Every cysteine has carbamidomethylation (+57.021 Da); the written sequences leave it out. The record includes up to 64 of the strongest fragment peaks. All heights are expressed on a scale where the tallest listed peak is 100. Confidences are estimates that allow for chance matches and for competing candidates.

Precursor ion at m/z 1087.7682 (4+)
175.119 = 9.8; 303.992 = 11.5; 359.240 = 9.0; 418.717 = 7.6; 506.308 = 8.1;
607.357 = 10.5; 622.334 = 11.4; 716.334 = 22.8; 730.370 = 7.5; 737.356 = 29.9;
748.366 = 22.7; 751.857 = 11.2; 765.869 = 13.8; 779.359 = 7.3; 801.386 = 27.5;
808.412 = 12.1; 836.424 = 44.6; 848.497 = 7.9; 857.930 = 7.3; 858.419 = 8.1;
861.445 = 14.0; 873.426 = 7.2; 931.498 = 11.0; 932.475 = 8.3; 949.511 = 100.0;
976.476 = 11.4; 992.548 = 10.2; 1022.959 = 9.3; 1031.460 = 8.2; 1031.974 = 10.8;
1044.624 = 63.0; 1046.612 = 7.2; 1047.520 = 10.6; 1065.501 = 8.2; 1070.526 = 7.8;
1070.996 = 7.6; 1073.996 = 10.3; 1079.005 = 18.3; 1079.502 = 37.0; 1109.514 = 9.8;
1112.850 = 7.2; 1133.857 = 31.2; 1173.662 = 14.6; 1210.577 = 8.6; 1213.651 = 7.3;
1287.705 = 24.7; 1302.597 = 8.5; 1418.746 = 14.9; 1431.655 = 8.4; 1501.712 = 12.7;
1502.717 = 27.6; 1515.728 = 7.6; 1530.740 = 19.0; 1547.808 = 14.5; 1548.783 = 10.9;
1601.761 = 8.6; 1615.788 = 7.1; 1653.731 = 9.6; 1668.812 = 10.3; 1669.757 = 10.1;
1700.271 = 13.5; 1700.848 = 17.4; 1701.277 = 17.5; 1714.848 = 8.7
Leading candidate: HSNALVDVLPPEADSSIMMLTSDQKPDVM[Oxidation]YADIGGMDIQK (very weak) or HSNALVDVLPPEADSSIMM[Oxidation]LTSDQKPDVMYADIGGMDIQK (very weak) or HSNALVDVLPPEADSSIM[Oxidation]MLTSDQKPDVMYADIGGMDIQK (very weak)
Source protein: 26S proteasome regulatory subunit 6B (PSMC4, Q3T030)
Position in protein: 135-174
What each peak is (first sequence): 748.366 y_7 | 861.445 y_8 | 976.476 y_9 | 1047.520 y_10 | 1210.577 y_11 | 1700.271 y_31^2+ | 1133.857 y_31^3+ | 622.334 b_6 | 737.356 b_7 | 836.424 b_8 | 418.717 b_8^2+ | 949.511 b_9 | 873.426 b_17^2+ | 931.498 b_9-18 | 932.475 b_9-17

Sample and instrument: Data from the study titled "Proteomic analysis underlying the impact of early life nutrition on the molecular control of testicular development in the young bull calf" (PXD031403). Origin (species): Bos taurus. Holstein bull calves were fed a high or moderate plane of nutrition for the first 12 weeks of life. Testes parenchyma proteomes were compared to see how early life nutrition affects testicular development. Sample conditions: material: testes parenchyma. The proteins had been digested by trypsin. The fragmentation method was HCD, and the measurements were made on Q Exactive.